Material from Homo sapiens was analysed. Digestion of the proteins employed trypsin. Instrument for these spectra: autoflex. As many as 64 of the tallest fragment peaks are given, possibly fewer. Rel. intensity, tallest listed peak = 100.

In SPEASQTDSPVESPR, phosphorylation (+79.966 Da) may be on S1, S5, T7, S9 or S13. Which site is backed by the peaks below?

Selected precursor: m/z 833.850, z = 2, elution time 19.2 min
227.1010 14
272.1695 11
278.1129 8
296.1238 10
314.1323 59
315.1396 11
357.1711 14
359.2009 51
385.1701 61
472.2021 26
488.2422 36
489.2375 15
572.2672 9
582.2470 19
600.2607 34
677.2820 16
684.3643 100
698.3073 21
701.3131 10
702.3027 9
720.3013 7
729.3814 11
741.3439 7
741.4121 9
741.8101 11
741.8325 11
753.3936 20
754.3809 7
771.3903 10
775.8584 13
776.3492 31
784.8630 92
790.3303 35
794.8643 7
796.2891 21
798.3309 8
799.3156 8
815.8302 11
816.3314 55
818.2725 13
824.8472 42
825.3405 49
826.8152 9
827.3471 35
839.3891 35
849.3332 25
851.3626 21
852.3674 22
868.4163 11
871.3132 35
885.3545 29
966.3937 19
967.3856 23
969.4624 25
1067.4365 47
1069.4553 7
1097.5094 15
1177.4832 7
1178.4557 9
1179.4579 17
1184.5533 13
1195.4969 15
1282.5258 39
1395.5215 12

Judged by b_8 at 816.3314, y_7 at 851.3626 and y_8 at 966.3937, the fit is to S9 and not to T7. Judged by b_6 at 600.2607, b_8 at 816.3314 and y_9 at 1067.4365, the fit is to S9 and not to S5. Ion(s) y_3 at 359.2009, y_4 at 488.2422 and y_6 at 684.3643: match for S9, no match for S13. It is on S9, making the peptide SPEASQTDS(ph)PVESPR.

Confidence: confident
Assignments:
684.3643 y_6
784.8630 precursor-H3PO4^2+
385.1701 b_4
314.1323 b_3
816.3314 b_8
359.2009 y_3
825.3405 precursor-NH3^2+
1067.4365 y_9
824.8472 precursor-H2O^2+
1282.5258 y_11
488.2422 y_4
790.3303 y_14^2+
600.2607 b_6
885.3545 b_9-H3PO4
472.2021 b_5
969.4624 y_9-H3PO4
852.3674 y_7 13C
851.3626 y_7
753.3936 y_7-H3PO4
966.3937 y_8
582.2470 b_6-H2O
1179.4579 b_11
677.2820 y_12^2+
1097.5094 y_10-H3PO4
1195.4969 y_10
227.1010 internal PE
1184.5533 y_11-H3PO4
1395.5215 b_13
272.1695 y_2
741.8101 y_13^2+
868.4163 y_8-H3PO4
701.3131 b_7
296.1238 b_3-H2O
1178.4557 y_10-NH3
572.2672 a_6
798.3309 b_8-H2O
799.3156 b_8-NH3
1177.4832 y_10-H2O
741.3439 y_14-H3PO4^2+